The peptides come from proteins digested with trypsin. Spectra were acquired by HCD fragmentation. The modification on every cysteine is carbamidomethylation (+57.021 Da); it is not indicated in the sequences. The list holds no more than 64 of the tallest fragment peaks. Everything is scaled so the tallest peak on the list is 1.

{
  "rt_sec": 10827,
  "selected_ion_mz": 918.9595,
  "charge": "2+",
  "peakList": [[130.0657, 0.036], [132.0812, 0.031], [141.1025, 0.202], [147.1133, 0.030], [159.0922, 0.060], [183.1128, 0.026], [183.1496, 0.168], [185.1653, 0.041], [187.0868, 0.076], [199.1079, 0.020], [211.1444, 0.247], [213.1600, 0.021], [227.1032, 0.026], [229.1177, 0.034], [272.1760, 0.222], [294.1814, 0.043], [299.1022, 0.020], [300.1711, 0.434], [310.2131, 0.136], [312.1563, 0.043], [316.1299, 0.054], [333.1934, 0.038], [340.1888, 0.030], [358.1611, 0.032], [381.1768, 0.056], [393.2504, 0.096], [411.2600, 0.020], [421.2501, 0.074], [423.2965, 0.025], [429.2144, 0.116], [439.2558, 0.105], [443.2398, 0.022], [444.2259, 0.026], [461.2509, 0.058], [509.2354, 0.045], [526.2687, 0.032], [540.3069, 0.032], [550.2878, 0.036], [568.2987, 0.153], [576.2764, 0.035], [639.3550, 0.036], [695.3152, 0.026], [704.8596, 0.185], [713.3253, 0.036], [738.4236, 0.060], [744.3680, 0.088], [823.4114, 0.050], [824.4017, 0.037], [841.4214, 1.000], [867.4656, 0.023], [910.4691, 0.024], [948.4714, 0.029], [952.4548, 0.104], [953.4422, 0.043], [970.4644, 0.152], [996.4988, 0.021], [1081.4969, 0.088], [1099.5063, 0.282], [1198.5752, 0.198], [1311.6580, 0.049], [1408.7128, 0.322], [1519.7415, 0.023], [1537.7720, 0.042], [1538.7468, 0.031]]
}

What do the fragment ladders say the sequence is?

Neutral precursor mass: 1835.904 Da, from m/z 918.9595 at charge 2+.

y series, C-terminal residue first, counted from water plus a proton (19.018):
y1 147.1133: +128.0955 = K
y2 333.1934: +186.0801 = W
y3 461.2509: +128.0575 = Q
y4 576.2764: +115.0255 = D
y6 744.3680: +168.0916 = a gap (could be A + P, in either order)
y7 841.4214: +97.0534 = P
y8 970.4644: +129.0430 = E
y9 1099.5063: +129.0419 = E
y10 1198.5752: +99.0689 = V
y11 1311.6580: +113.0828 = L/I
y12 1408.7128: +97.0548 = P
From the last y ion to the whole peptide (MH+): 428.20 = a gap, not read here

The b ladder begins at 1.007 (a proton) and is read from the N-terminus:
b2 300.1711: +299.1638 = a gap (could be L/I + W, in either order)
b3 429.2144: +129.0433 = E
b4 526.2687: +97.0543 = P
b5 639.3550: +113.0863 = L/I
b6 738.4236: +99.0686 = V
b7 867.4656: +129.0420 = E
b8 996.4988: +129.0332 = E

Result: {299.1638}EPLVEEP{168.0916}DQWK, incomplete where a mass is shown. Each L may be isoleucine.

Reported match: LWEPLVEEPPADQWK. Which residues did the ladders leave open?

Gap 299.1638 -> LW (299.163)
Gap 168.0916 -> PA (168.090)
Whole peptide: calculated 1835.909 Da, measured 1835.904.

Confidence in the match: 99%
Peaks accounted for:
y7 841.4214
b2 300.1711
y12 1408.7128
y9 1099.5063
internal-PL 211.1444
a2 272.1760
y10 1198.5752
y12^2 704.8596
internal-PL-CO 183.1496
internal-PLVEE 568.2987
y8 970.4644
internal-PLV 310.2131
b3 429.2144
internal-EPLV 439.2558
y8-H2O 952.4548
y9-H2O 1081.4969
y6 744.3680
b6 738.4236
imm(W) 159.0922
y3 461.2509
internal-PPAD 381.1768
internal-WE 316.1299
y7-H2O 823.4114
y11 1311.6580
internal-PPADQ 509.2354
y8-NH3 953.4422
internal-LV-CO 185.1653
y2 333.1934
y7-NH3 824.4017
b5 639.3550
y4 576.2764
internal-VE 229.1177
b4 526.2687
internal-VEE 358.1611
y1 147.1133
internal-EPL 340.1888
internal-PPADQW 695.3152
y3-NH3 444.2259
internal-EP 227.1032
b7 867.4656
y13-H2O 1519.7415
y3-H2O 443.2398
b8 996.4988
internal-LV 213.1600
internal-EP-CO 199.1079